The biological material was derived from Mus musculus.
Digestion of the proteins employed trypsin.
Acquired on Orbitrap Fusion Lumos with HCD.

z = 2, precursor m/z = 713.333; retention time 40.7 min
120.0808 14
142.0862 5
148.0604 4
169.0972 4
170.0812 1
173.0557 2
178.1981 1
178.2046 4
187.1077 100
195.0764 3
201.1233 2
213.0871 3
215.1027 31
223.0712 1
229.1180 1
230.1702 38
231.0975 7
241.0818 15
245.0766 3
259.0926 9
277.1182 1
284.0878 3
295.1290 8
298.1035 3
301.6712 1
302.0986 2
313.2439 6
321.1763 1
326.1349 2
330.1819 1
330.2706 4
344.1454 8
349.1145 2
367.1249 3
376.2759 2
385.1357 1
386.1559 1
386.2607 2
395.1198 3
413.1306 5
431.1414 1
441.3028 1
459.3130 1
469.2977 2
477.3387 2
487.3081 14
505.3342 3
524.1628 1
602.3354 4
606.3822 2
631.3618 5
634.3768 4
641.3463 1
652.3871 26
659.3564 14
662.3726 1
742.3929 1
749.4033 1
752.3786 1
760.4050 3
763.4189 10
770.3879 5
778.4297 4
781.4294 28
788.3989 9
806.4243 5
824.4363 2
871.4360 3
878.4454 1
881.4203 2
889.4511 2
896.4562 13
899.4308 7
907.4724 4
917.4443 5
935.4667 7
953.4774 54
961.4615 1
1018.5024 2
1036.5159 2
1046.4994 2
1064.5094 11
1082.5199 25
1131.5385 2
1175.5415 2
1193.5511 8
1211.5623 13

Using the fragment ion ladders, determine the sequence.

With a charge of 2+, the precursor at m/z 713.333 amounts to 1424.651 Da as a neutral molecule.

y ladder, starting at 19.018 for water plus a proton, read from the C-terminus:
y1 148.0604: +129.0426 = E
y2 295.1290: +147.0686 = F
y3 652.3871: +357.2581 = K(+229.16)
y4 781.4294: +129.0423 = E
y5 896.4562: +115.0268 = D
y6 953.4774: +57.0212 = G
y7 1082.5199: +129.0425 = E
y8 1211.5623: +129.0424 = E
The last y ion falls 214.10 short of MH+, which corresponds to tentatively D + V, order unknown

Take a proton (1.007) as the start and read the b series from the N-terminus:
b2 215.1027: +214.0954 = tentatively D + V, order unknown
b3 344.1454: +129.0427 = E
b ion 1131.5385: +787.3931 = an unread stretch
From: last b ion; to: whole peptide (MH+ - H2O); difference: 276.11 = tentatively E + F, order unknown

What the steps support is [214.0954 Da]EEGDEK(+229.16)FE; they leave the rest open.

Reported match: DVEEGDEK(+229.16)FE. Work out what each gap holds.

Gap 214.0954 -> DV (214.095)
The whole peptide comes to 1424.651 Da, against 1424.651 measured.

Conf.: secure, 99%
Annotation:
mz,ion
148.0604,y1 +E
295.1290,y2 +F
652.3871,y3 +K(+229.16)
781.4294,y4 +E
896.4562,y5 +D
953.4774,y6 +G
1082.5199,y7 +E
1211.5623,y8 +E
215.1027,b2 +DV
344.1454,b3 +E
1131.5385,b8
277.1182,y2-18
634.3768,y3-18
763.4189,y4-18
878.4454,y5-18
935.4667,y6-18
1064.5094,y7-18
1193.5511,y8-18
326.1349,b3-18
187.1077,a2
173.0557,internal GD
201.1233,internal VE-28
229.1180,internal VE
231.0975,internal EE-28
241.0818,internal EE-18
245.0766,internal DE
259.0926,internal EE
284.0878,internal EGD-18
302.0986,internal EGD
431.1414,internal EEGD
459.3130,internal EK(+229.16)-28
469.2977,internal EK(+229.16)-18
477.3387,internal K(+229.16)F-28
487.3081,internal EK(+229.16)
505.3342,internal K(+229.16)F
602.3354,internal DEK(+229.16)
659.3564,internal GDEK(+229.16)
749.4033,internal DEK(+229.16)F
120.0808,F immonium
230.1702,intact tag